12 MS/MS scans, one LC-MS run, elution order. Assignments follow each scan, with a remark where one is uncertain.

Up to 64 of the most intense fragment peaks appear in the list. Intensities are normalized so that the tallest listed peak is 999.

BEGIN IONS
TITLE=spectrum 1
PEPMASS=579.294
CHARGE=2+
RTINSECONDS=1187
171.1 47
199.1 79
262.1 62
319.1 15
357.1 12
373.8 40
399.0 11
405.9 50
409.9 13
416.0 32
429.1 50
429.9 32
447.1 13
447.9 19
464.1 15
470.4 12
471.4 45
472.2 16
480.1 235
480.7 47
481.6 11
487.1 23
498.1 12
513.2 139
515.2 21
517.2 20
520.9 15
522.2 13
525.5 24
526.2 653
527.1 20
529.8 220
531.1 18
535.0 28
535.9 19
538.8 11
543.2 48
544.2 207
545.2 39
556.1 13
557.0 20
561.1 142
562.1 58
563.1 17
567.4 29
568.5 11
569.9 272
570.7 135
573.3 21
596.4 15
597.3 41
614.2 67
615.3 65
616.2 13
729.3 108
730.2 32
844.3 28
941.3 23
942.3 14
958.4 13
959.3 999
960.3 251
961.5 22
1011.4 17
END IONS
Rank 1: VVN(deam)DNAPQTAK [very likely]
Explained peaks:
| m/z | ion |
|---|---|
| 319.1 | y3 |
| 544.2 | y5 |
| 729.3 | y7 |
| 844.3 | y8 |
| 959.3 | y9 |
| 480.1 | y9(2+) |
| 529.8 | y10(2+) |
| 199.1 | b2 |
| 429.1 | b4 |
| 543.2 | b5 |
| 614.2 | b6 |
| 1011.4 | b10 |
| 941.3 | y9-H2O |
| 171.1 | a2 |
| 515.2 | a5 |
| 526.2 | b5-NH3 or y5-H2O |
| 569.9 | precursor-H2O(2+) |
| 545.2 | y5 iso1 |
| 730.2 | y7 iso1 |
| 960.3 | y9 iso1 |

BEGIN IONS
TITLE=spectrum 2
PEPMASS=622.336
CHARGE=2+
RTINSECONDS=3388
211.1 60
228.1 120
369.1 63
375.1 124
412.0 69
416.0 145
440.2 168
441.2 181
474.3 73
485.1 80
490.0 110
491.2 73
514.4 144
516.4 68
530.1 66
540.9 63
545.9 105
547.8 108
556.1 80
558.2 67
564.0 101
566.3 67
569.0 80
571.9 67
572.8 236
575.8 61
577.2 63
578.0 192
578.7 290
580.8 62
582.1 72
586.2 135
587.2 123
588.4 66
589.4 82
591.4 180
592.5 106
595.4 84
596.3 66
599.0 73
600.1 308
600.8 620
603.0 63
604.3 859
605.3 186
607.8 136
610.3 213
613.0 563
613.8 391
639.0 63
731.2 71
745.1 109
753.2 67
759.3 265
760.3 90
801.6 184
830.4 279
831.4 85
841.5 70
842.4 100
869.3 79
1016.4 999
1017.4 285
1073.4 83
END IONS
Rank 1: VQN(deam)AAGDIVSLR [near certain]
Explained peaks:
| m/z | ion |
|---|---|
| 375.1 | y3 |
| 474.3 | y4 |
| 759.3 | y7 |
| 830.4 | y8 |
| 1016.4 | y10 |
| 572.8 | y11(2+) |
| 228.1 | b2 |
| 485.1 | b5 |
| 869.3 | b9 |
| 211.1 | b2-NH3 |
| 753.2 | b8-NH3 |
| 613.0 | precursor-H2O(2+) |
| 760.3 | y7 iso1 |
| 831.4 | y8 iso1 |
| 1017.4 | y10 iso1 |

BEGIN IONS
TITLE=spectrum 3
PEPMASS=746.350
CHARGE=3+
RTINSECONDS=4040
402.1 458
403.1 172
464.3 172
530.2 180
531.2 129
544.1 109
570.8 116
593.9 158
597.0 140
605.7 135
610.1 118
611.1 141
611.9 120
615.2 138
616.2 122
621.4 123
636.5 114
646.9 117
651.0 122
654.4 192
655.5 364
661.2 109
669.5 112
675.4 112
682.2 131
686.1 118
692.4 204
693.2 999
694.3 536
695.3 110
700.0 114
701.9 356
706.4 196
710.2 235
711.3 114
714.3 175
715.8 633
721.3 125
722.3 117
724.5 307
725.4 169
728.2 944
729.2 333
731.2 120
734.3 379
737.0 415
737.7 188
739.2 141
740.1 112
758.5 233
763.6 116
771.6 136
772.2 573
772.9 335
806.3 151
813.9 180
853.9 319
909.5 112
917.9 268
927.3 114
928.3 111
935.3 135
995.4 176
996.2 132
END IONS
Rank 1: FVTDFEQQTGM(ox)EIYQPGTK isolated at M+2 [likely]; FVTDFEQQ(deam)TGM(ox)EIYQPGTK isolated at M+1 [long shot]; FVTDFEQ(deam)QTGM(ox)EIYQPGTK isolated at M+1 [long shot]
Either deamidation, or the instrument picked a heavier isotope.
Explained peaks (top candidate):
| m/z | ion |
|---|---|
| 402.1 | y4 |
| 530.2 | y5 |
| 693.2 | y6 |
| 806.3 | y7 |
| 935.3 | y8 |
| 610.1 | b5 |
| 739.2 | b6 |
| 995.4 | b8 |
| 651.0 | b11(2+) |
| 715.8 | b12(2+) |
| 772.2 | b13(2+) |
| 403.1 | y4 iso1 |
| 694.3 | y6 iso1 |
| 996.2 | b8 iso1 |

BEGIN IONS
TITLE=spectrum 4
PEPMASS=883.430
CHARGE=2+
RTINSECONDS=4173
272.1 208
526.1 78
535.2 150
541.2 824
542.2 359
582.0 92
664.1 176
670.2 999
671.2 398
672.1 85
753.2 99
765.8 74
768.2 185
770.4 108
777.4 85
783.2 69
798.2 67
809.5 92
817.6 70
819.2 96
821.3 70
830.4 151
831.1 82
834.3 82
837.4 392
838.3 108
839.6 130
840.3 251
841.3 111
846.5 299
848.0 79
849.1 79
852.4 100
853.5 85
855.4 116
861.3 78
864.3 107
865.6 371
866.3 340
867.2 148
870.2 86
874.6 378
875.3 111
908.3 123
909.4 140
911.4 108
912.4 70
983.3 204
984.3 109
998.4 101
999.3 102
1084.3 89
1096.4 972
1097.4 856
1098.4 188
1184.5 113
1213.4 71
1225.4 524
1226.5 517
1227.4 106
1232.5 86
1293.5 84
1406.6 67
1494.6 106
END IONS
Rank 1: (+26)-ADQIQWSAGIEPGDPR [very likely]
Explained peaks:
| m/z | ion |
|---|---|
| 272.1 | y2 |
| 541.2 | y5 |
| 670.2 | y6 |
| 783.2 | y7 |
| 840.3 | y8 |
| 911.4 | y9 |
| 998.4 | y10 |
| 1184.5 | y11 |
| 777.4 | y14(2+) |
| 768.2 | b6 |
| 855.4 | b7 |
| 983.3 | b9 |
| 1096.4 | b10 |
| 1225.4 | b11 |
| 1494.6 | b14 |
| 837.4 | b7-H2O |
| 908.3 | b8-H2O |
| 909.4 | b8-NH3 |
| 874.6 | precursor-H2O(2+) |
| 542.2 | y5 iso1 |
| 671.2 | y6 iso1 |
| 841.3 | y8 iso1 |
| 912.4 | y9 iso1 |
| 984.3 | b9 iso1 |
| 1097.4 | b10 iso1 |

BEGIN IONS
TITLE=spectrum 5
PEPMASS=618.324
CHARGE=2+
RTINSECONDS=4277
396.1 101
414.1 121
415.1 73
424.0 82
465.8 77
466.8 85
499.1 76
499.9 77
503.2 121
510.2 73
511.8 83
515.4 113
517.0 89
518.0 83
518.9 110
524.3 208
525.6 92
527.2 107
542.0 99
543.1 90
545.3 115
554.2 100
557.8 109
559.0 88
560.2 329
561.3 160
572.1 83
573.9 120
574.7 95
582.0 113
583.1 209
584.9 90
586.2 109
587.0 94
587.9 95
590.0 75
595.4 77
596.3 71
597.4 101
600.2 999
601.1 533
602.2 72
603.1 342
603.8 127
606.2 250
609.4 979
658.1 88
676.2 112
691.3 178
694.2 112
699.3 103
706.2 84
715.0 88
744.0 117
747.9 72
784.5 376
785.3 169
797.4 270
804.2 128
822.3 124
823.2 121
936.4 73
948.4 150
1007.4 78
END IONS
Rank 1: STVGSLMGNLTR [near certain]
Explained peaks:
| m/z | ion |
|---|---|
| 503.2 | y4 |
| 560.2 | y5 |
| 691.3 | y6 |
| 804.2 | y7 |
| 948.4 | y9 |
| 524.3 | y10(2+) |
| 545.3 | b6 |
| 676.2 | b7 |
| 465.8 | y9-H2O(2+) |
| 414.1 | b5-H2O |
| 527.2 | b6-H2O |
| 609.4 | precursor-H2O(2+) |
| 561.3 | y5 iso1 |

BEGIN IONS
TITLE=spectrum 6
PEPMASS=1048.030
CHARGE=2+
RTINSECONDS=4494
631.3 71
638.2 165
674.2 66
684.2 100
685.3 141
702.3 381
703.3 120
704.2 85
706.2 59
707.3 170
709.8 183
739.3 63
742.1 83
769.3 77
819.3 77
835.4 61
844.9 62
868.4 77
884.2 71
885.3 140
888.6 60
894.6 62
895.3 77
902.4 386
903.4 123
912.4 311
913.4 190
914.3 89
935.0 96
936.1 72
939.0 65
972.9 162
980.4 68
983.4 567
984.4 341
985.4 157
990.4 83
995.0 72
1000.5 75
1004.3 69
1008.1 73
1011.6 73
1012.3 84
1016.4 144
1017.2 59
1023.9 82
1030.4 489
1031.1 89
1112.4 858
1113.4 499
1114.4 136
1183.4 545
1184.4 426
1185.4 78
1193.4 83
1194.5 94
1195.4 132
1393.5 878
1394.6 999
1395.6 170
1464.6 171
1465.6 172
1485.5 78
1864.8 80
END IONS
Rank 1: ILM(ox)EQAPIAPIYQYTN(deam)GR [likely]; ILM(ox)EQAPIAPIYQ(deam)YTNGR [long shot]
Too few site-determining ions to place the modification firmly.
Explained peaks (top candidate):
| m/z | ion |
|---|---|
| 739.3 | y6 |
| 902.4 | y7 |
| 1112.4 | y9 |
| 1183.4 | y10 |
| 1393.5 | y12 |
| 1464.6 | y13 |
| 935.0 | y16(2+) |
| 631.3 | b5 |
| 702.3 | b6 |
| 912.4 | b8 |
| 983.4 | b9 |
| 1193.4 | b11 |
| 884.2 | y7-H2O |
| 885.3 | y7-NH3 |
| 684.2 | b6-H2O |
| 685.3 | b6-NH3 |
| 895.3 | b8-NH3 |
| 674.2 | a6 |
| 703.3 | b6 iso1 |
| 903.4 | y7 iso1 |
| 913.4 | b8 iso1 |
| 984.4 | b9 iso1 |
| 1113.4 | y9 iso1 |
| 1184.4 | y10 iso1 |
| 1465.6 | y13 iso1 |

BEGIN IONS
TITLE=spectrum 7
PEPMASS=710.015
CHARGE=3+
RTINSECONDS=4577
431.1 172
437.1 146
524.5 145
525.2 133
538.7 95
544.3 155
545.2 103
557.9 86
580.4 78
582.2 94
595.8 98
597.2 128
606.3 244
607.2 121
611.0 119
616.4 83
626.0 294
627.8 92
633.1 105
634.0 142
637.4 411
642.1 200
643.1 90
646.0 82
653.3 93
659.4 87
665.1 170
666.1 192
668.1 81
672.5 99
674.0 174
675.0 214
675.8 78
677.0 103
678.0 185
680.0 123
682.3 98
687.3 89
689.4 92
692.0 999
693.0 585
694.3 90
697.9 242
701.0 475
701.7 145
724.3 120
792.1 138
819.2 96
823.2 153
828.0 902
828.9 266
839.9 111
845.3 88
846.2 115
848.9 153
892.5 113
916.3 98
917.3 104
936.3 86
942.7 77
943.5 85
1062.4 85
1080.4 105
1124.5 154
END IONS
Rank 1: EITEPQFAYGM(ox)EGLLQQR isolated at M+2 [long shot]
Explained peaks:
| m/z | ion |
|---|---|
| 431.1 | y3 |
| 544.3 | y4 |
| 942.7 | y16(2+) |
| 845.3 | b7 |
| 916.3 | b8 |
| 792.1 | b14(2+) |

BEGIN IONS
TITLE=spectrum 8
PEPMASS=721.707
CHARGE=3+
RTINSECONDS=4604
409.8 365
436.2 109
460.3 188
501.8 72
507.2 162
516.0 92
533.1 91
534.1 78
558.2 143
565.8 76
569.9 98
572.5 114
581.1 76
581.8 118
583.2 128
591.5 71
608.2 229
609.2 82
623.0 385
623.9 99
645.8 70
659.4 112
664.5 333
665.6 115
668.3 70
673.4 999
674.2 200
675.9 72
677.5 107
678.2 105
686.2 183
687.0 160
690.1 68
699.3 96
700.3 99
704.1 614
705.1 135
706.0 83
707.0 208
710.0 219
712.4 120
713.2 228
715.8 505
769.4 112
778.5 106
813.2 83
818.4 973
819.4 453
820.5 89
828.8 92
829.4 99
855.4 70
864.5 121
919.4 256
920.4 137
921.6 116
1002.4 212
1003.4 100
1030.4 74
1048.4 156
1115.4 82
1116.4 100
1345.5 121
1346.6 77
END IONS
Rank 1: GLM(diox)AKPDGSIIETPITANFR [very likely]
Explained peaks:
| m/z | ion |
|---|---|
| 436.2 | y3 |
| 507.2 | y4 |
| 608.2 | y5 |
| 818.4 | y7 |
| 409.8 | y7(2+) |
| 919.4 | y8 |
| 460.3 | y8(2+) |
| 1048.4 | y9 |
| 710.0 | y13(2+) |
| 533.1 | b5 |
| 1002.4 | b10 |
| 501.8 | b10(2+) |
| 1115.4 | b11 |
| 558.2 | b11(2+) |
| 623.0 | b12(2+) |
| 1345.5 | b13 |
| 673.4 | b13(2+) |
| 778.5 | b15(2+) |
| 828.8 | b16(2+) |
| 864.5 | b17(2+) |
| 1030.4 | y9-H2O |
| 664.5 | b13-H2O(2+) |
| 769.4 | b15-H2O(2+) |
| 855.4 | b17-H2O(2+) |
| 715.8 | precursor-H2O(3+) |
| 609.2 | y5 iso1 |
| 819.4 | y7 iso1 |
| 920.4 | y8 iso1 |
| 1003.4 | b10 iso1 |
| 1346.6 | b13 iso1 |

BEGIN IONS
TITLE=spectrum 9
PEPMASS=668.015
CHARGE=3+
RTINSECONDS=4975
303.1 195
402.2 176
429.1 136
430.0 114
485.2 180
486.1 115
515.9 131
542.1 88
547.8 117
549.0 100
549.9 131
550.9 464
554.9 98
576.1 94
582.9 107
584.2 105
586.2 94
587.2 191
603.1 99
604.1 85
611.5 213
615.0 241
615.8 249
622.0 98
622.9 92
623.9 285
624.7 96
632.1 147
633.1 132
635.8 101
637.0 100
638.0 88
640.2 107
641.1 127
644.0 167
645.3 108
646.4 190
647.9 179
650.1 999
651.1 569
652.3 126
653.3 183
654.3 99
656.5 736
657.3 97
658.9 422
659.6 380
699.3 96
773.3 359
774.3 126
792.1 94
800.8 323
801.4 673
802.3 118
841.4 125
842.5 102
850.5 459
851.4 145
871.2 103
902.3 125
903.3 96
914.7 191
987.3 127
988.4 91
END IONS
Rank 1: M(ox)TSGPIVVSVLEGENAVQR [very likely]; MTSGP(ox)IVVSVLEGENAVQR [long shot]
Too few site-determining ions to place the modification firmly.
Explained peaks (top candidate):
| m/z | ion |
|---|---|
| 303.1 | y2 |
| 402.2 | y3 |
| 587.2 | y5 |
| 773.3 | y7 |
| 902.3 | y8 |
| 603.1 | b6 |
| 987.3 | b10 |
| 550.9 | b11(2+) |
| 644.0 | b13(2+) |
| 800.8 | b16(2+) |
| 850.5 | b17(2+) |
| 914.7 | b18(2+) |
| 699.3 | y6-NH3 or b14-H2O(2+) |
| 774.3 | y7 iso1 |
| 988.4 | b10 iso1 |

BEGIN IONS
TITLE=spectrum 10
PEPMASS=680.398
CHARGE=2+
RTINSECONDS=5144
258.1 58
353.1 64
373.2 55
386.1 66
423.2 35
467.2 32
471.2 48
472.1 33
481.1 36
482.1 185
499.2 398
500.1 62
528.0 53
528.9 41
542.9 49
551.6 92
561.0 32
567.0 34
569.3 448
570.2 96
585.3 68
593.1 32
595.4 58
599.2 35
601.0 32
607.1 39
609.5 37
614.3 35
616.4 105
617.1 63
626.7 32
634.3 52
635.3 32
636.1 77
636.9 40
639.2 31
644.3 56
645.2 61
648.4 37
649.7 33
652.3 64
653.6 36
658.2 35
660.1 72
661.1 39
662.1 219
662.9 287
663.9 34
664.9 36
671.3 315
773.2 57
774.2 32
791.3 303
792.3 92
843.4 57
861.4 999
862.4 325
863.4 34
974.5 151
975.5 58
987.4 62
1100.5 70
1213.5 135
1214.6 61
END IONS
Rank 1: no peptide assigned

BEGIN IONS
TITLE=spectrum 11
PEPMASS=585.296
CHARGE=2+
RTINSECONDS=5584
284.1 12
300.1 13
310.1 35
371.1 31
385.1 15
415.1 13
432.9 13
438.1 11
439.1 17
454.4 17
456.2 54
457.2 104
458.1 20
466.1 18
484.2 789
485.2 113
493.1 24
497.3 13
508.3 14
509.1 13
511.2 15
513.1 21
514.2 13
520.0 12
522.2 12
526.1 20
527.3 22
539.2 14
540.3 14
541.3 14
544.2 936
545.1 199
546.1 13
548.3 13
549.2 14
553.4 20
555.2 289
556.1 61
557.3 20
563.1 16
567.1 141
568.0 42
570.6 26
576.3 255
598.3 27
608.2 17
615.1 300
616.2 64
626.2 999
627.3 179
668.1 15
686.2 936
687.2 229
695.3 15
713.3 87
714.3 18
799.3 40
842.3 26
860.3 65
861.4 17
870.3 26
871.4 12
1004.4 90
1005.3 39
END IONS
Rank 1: VAEAIAASFGSF [near certain]
Explained peaks:
| m/z | ion |
|---|---|
| 310.1 | y3 |
| 457.2 | y4 |
| 544.2 | y5 |
| 615.1 | y6 |
| 686.2 | y7 |
| 799.3 | y8 |
| 870.3 | y9 |
| 371.1 | b4 |
| 484.2 | b5 |
| 555.2 | b6 |
| 626.2 | b7 |
| 713.3 | b8 |
| 860.3 | b9 |
| 1004.4 | b11 |
| 842.3 | b9-H2O |
| 456.2 | a5 |
| 527.3 | a6 |
| 598.3 | a7 |
| 576.3 | precursor-H2O(2+) |
| 458.1 | y4 iso1 |
| 485.2 | b5 iso1 |
| 545.1 | y5 iso1 |
| 556.1 | b6 iso1 |
| 616.2 | y6 iso1 |
| 627.3 | b7 iso1 |
| 687.2 | y7 iso1 |
| 714.3 | b8 iso1 |
| 861.4 | b9 iso1 |
| 871.4 | y9 iso1 |
| 1005.3 | b11 iso1 |

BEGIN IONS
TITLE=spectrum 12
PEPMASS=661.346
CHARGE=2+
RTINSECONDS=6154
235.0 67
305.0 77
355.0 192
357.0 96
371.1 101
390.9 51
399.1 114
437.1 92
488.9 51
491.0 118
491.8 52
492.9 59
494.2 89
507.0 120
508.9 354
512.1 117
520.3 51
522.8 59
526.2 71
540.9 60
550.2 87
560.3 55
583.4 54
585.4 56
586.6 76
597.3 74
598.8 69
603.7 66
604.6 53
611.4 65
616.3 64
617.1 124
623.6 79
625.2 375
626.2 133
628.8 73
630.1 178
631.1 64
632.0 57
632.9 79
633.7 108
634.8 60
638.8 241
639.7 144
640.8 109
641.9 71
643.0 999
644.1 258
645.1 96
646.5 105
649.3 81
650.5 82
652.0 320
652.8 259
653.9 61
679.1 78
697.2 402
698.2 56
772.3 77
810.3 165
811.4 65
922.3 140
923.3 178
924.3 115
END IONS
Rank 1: (+26)-DLGSLIFIDM(ox)R [likely]
Explained peaks:
| m/z | ion |
|---|---|
| 437.1 | y3 |
| 550.2 | y4 |
| 697.2 | y5 |
| 810.3 | y6 |
| 923.3 | y7 |
| 399.1 | b4 |
| 512.1 | b5 |
| 625.2 | b6 |
| 772.3 | b7 |
| 305.0 | y2-NH3 |
| 679.1 | y5-H2O |
| 494.2 | b5-H2O |
| 371.1 | a4 |
| 652.0 | precursor-H2O(2+) |
| 626.2 | b6 iso1 |
| 698.2 | y5 iso1 |
| 811.4 | y6 iso1 |
| 924.3 | y7 iso1 |

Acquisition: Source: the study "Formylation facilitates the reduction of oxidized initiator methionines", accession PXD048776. The sample was sourced from Escherichia coli. The study asks how formylation or acetylation of initiator methionines affects their oxidation and their enzymatic reduction by methionine sulfoxide reductases. These two runs appear to be in vitro assays of a formylated MobB N-terminal substrate reduced by MsrA or by MsrB. The sample: method: C18 nanoLC, Orbitrap Fusion Lumos, positive mode, DDA CID. Cleaved with trypsin. The method of fragmentation was CID. The fragment scans are low resolution (about ±0.5 m/z).